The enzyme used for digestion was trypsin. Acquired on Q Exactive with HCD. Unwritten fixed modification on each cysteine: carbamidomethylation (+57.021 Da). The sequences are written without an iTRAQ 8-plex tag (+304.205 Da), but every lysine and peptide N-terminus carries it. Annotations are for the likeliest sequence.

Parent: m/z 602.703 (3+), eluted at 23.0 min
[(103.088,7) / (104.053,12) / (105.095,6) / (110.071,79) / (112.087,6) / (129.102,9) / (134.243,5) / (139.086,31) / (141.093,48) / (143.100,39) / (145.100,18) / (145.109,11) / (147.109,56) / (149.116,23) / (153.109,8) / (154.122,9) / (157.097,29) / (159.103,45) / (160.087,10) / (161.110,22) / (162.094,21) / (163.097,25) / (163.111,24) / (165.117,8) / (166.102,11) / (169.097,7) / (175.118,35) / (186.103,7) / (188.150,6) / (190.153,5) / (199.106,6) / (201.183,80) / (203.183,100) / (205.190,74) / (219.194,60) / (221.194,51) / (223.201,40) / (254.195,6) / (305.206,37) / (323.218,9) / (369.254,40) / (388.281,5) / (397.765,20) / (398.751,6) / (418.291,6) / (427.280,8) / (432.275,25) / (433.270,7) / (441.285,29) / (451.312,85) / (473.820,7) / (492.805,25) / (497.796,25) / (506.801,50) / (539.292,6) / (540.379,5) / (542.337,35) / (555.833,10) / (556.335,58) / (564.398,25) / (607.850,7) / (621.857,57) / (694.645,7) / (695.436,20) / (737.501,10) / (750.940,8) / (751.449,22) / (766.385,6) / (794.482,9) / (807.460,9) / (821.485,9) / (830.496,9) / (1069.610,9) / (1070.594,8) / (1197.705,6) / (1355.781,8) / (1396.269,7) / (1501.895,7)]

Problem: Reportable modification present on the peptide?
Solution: No, nothing to report.

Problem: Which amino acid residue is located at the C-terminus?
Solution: The residue is lysine (K).

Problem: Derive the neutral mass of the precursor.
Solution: Using (m/z − 1.00728) × 3, the mass is 1805.087 Da.

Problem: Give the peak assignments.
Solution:
m/z 451.312: y1 +K
m/z 564.398: y2 +I
m/z 695.436: y3 +M
m/z 1069.610: y7
m/z 737.501: b1 +K
m/z 369.254: b1++
m/z 397.765: b2++ +G
m/z 441.285: b3++ +S
m/z 506.801: b4++ +M
m/z 556.335: b5++ +V
m/z 621.857: b6++ +M
m/z 1355.781: b7 +I
m/z 432.275: b3-H2O++
m/z 497.796: b4-H2O++
m/z 104.053: imm(M)
m/z 305.206: whole tag

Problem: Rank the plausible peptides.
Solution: KGSMVMIK
P(correct): 90%